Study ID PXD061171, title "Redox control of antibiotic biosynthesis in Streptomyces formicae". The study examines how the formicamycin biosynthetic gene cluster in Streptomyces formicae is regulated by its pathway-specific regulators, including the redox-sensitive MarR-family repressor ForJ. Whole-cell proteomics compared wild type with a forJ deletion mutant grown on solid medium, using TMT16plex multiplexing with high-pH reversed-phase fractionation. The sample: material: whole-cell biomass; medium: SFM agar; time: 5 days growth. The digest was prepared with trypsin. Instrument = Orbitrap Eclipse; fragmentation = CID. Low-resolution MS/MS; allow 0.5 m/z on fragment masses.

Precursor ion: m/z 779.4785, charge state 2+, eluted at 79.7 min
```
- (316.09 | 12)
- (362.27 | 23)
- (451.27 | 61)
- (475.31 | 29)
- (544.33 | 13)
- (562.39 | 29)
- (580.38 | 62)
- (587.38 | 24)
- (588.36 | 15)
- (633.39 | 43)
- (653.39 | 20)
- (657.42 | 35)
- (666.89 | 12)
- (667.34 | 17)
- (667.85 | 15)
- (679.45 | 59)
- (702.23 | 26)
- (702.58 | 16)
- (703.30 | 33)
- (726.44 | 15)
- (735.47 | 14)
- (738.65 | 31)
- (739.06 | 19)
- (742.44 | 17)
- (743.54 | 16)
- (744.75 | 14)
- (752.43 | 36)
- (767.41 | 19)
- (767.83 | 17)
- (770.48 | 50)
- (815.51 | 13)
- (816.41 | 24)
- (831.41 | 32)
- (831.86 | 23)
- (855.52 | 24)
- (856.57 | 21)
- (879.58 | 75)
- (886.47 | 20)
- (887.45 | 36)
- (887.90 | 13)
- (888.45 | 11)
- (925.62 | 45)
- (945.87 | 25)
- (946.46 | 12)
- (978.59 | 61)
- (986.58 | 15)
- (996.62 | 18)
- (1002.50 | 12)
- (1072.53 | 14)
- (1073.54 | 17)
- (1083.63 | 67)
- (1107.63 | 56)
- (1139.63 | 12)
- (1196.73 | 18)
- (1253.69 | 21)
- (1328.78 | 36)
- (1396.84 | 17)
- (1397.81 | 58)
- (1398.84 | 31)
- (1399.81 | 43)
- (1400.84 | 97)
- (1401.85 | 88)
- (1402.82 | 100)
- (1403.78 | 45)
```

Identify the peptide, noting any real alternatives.
1. (tmtpro)-GISAFVVEK(tmtpro) (secure, 99%)

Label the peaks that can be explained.
362.27 b1, 451.27 y1, 475.31 b2, 544.33 b3-18, 562.39 b3, 580.38 y2, 633.39 b4, 679.45 y3, 770.48 parent-18^2, 879.58 b6, 925.62 y5, 978.59 b7, 996.62 y6, 1083.63 y7, 1107.63 b8, 1196.73 y8

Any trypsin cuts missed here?
No.

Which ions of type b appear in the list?
b1, b2, b3, b4, b6, b7 and b8.

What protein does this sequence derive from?
Acyl-CoA dehydrogenase (J4032_32300, A0ABY3WVY7), residues 186 to 194; number of other genes with the same peptide: 1.

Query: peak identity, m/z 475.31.
The annotation at m/z 475.31 is b2, which stands for the first 2 residues (GI), charge 1+.